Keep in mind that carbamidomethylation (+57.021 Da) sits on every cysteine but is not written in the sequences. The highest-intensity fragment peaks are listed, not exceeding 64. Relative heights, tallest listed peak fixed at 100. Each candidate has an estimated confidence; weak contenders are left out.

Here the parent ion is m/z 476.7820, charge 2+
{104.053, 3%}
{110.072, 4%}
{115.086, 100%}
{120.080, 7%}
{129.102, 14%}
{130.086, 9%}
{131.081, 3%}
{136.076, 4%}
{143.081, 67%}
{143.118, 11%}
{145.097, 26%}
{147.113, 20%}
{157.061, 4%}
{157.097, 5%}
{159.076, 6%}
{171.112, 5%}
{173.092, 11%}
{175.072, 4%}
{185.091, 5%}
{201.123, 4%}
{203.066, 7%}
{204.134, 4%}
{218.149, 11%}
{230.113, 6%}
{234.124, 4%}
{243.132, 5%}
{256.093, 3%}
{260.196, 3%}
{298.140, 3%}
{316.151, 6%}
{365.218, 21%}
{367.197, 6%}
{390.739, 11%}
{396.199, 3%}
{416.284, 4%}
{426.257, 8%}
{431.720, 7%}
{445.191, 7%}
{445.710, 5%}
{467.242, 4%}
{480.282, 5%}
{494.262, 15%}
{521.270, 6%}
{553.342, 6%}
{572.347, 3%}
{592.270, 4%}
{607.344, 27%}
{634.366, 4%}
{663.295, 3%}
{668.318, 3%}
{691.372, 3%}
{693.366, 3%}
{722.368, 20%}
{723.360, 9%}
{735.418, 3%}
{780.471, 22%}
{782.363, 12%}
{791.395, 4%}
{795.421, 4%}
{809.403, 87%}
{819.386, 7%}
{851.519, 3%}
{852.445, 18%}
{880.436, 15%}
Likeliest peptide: TAGGIHGVIK
Est. probability: 0.99
Modified residues: none | Chemical formula: C42H73N13O12 | Explained intensity: 20% | Bonds covered: 7 of 9 | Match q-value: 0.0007 | Organism: Bacteroides intestinalis | Measured neutral mass: 951.549 Da | Specificity: one end was not made by the enzyme | Order not shown by the fragments: G4-I5, G7-V8
Explained peaks:
147.113  y1 +K
260.196  y2 +I
416.284  y4 +GV
553.342  y5 +H
780.471  y8 +GGI
390.739  y8^2
426.257  y9^2 +A
173.092  b2 +TA
230.113  b3 +G
693.366  b8
129.102  y1-H2O
130.086  y1-NH3
145.097  a2
110.072  immonium H

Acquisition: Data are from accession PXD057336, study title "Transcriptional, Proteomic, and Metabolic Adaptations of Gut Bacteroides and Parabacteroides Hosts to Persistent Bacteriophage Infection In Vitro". The peptides come from proteins digested with trypsin. Precursors were fragmented using HCD; instrument: Orbitrap Exploris 480.